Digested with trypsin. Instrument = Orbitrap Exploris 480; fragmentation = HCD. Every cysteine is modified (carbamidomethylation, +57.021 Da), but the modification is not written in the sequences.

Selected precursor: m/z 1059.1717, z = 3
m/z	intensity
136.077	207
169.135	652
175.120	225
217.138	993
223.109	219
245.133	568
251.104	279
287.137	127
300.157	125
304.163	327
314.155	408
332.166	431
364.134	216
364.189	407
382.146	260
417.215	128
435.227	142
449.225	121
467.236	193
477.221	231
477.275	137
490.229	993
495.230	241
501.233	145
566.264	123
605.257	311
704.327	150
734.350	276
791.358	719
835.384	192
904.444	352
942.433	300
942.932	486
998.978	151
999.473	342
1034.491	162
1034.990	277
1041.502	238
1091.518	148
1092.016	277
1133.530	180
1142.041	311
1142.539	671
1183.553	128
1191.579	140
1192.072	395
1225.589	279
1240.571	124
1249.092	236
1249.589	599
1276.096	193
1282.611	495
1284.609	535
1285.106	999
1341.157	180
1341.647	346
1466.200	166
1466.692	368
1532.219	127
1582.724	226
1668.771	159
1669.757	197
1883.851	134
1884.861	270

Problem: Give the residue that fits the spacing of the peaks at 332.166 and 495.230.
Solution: It works out to 163.064, which fits tyrosine (Y) (residue mass 163.063).

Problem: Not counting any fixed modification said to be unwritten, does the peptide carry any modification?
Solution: No, none.

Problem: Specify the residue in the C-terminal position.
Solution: Arginine, R.

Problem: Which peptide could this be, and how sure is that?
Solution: IMSYLADVTNALSQSNGQGPSHLSVDGEER
Probability correct: 99%

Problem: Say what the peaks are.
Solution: 175.120 is y1 +R, 304.163 is y2 +E, 490.229 is y4 +GE, 605.257 is y5 +D, 704.327 is y6 +V, 791.358 is y7 +S, 904.444 is y8 +L, 1041.502 is y9 +H, 1225.589 is y11 +PS, 1282.611 is y12 +G, 734.350 is y14²⁺ +GQ, 1668.771 is y16 +SN, 1883.851 is y18 +SQ, 942.433 is y18²⁺, 998.978 is y19²⁺ +L, 1034.491 is y20²⁺ +A, 1091.518 is y21²⁺ +N, 1142.041 is y22²⁺ +T, 1191.579 is y23²⁺ +V, 1249.092 is y24²⁺ +D, 1284.609 is y25²⁺ +A, 1341.157 is y26²⁺ +L, 1466.200 is y28²⁺ +SY, 245.133 is b2 +IM, 332.166 is b3 +S, 495.230 is b4 +Y, 287.137 is y2-NH3, 1133.530 is y22-NH3²⁺, 1240.571 is y24-NH3²⁺, 1276.096 is y25-NH3²⁺, 314.155 is b3-H2O, 477.221 is b4-H2O, 217.138 is a2, 467.236 is a4, 223.109 is SY-CO internal, 251.104 is SY internal, 300.157 is LAD internal, 364.134 is MSY-H2O internal, 364.189 is SYL internal, 382.146 is MSY internal, 435.227 is SYLA internal, 136.077 is imm. Y, 942.932 is y18²⁺ iso1, 999.473 is y19²⁺ iso1, 1034.990 is y20²⁺ iso1, 1092.016 is y21²⁺ iso1, 1142.539 is y22²⁺ iso1, 1249.589 is y24²⁺ iso1, 1285.106 is y25²⁺ iso1, 1466.692 is y28²⁺ iso1, 1884.861 is y18 iso1

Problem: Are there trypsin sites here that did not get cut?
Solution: Missed cleavages: none.

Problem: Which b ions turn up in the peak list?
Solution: b2, b3 and b4.